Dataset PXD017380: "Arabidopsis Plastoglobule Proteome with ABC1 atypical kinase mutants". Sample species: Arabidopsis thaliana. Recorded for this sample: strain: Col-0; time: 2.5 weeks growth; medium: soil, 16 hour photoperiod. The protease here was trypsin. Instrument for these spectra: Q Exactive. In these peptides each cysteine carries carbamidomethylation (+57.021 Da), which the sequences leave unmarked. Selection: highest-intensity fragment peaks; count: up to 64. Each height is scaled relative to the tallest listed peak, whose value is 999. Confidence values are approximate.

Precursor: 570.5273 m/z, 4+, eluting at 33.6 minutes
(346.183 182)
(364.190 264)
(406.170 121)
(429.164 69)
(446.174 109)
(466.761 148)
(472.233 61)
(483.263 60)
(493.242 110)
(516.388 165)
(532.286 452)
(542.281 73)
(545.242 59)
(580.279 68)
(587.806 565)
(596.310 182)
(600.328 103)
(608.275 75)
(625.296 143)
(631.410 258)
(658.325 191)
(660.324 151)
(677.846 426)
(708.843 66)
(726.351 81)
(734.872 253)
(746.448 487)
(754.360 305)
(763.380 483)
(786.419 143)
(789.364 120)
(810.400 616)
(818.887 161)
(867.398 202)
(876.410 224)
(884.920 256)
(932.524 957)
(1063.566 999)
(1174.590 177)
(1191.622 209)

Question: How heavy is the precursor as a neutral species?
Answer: 2278.080 Da, calculated as (m/z − 1.00728) × 4.

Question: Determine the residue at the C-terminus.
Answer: The residue is lysine (K).

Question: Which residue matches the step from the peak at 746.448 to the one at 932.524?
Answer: Between the peaks lies a gap of 186.076, matching tryptophan (W), for which the residue mass is 186.079.

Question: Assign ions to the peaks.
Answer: b3-H2O = 346.18 | b3 = 364.19 | y7++ = 466.76 | b4-H2O = 493.24 | y4 = 516.39 | y8++ = 532.29 | y9-NH3++ = 587.81 | y9++ = 596.31 | b5-NH3 = 608.28 | b5 = 625.30 | y5 = 631.41 | y10++ = 677.85 | y11-NH3++ = 726.35 | y11++ = 734.87 | y6 = 746.45 | y12++ = 763.38 | y13-H2O++ = 818.89 | y14-NH3++ = 876.41 | y14++ = 884.92 | y7 = 932.52 | y8 = 1063.57 | y9-NH3 = 1174.59 | y9 = 1191.62

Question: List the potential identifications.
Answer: {"IYSFNEGNYQMWDDKLKK": 0.99}